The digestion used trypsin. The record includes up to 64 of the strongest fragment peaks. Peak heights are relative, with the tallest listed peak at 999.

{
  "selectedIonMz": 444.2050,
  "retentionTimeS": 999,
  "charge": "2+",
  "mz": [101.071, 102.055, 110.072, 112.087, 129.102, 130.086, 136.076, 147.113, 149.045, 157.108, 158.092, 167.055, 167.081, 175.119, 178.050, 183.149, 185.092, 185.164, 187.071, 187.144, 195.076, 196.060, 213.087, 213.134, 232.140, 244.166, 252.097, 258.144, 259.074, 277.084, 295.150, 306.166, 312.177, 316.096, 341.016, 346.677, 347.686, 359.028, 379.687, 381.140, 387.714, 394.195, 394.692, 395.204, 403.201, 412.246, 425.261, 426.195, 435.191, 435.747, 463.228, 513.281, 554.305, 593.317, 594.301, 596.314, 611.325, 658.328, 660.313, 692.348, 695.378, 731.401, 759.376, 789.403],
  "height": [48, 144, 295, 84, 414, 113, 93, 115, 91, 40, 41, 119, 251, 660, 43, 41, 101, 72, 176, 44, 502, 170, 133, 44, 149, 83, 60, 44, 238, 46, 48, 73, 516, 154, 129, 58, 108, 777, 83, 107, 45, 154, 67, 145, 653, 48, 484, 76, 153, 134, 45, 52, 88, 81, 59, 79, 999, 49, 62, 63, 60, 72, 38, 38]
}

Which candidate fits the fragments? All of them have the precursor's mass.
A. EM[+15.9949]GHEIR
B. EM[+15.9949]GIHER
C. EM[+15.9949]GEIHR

C
Counting the matched b and y ions gives 6 for A, 6 for B and 8 for C.

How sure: 99%
Marked peaks: 175.12 [y1] | 312.18 [y2] | 425.26 [y3] | 554.31 [y4] | 611.33 [y5] | 306.17 [y5(2+)] | 379.69 [y6(2+)] | 277.08 [b2] | 157.11 [y1-H2O] | 158.09 [y1-NH3] | 295.15 [y2-NH3] | 593.32 [y5-H2O] | 594.30 [y5-NH3] | 347.69 [y6-CH4SO(2+)] | 213.09 [b2-CH4SO] | 259.07 [b2-H2O] | 316.10 [b3-H2O] | 102.06 [a1] | 110.07 [imm H] | 112.09 [imm R-NH3]